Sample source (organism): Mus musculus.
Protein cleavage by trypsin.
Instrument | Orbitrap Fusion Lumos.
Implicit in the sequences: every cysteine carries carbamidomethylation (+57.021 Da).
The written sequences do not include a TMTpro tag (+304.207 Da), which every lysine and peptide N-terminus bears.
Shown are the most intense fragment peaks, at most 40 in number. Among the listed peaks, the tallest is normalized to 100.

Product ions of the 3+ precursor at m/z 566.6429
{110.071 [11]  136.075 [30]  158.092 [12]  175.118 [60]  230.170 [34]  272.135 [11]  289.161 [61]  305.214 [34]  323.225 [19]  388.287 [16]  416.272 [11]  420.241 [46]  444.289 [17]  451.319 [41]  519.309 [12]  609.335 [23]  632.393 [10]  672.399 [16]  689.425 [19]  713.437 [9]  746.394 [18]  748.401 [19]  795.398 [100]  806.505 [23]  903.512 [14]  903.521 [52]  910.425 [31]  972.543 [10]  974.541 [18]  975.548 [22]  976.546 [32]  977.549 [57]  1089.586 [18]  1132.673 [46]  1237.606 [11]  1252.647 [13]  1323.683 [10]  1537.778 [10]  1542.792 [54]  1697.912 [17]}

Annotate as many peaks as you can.
175.118 [y1 +R], 609.335 [y5], 795.398 [y7 +GE], 910.425 [y8 +N[Deamidated]], 1237.606 [y11 +VEV], 689.425 [b3 +RVE], 903.521 [b5 +VN[Deamidated]], 1089.586 [b7 +GE], 1252.647 [b8 +Y], 1323.683 [b9 +A], 158.092 [y1-NH3], 672.399 [b3-NH3], 1697.912 [precursor], 136.075 [Imm-Y], 305.214 [cleaved tag]

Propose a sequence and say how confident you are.
RVEVN[Deamidated]GEYATVR
ID confidence: near certain

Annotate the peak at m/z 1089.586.
m/z 1089.586 is due to b7, that is, the first 7 residues (RVEVNGE), charge 1+.

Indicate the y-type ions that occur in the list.
y1, y5, y7, y8 and y11.

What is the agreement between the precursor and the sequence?
theoretical_mz=566.6429; error=0.0 ppm.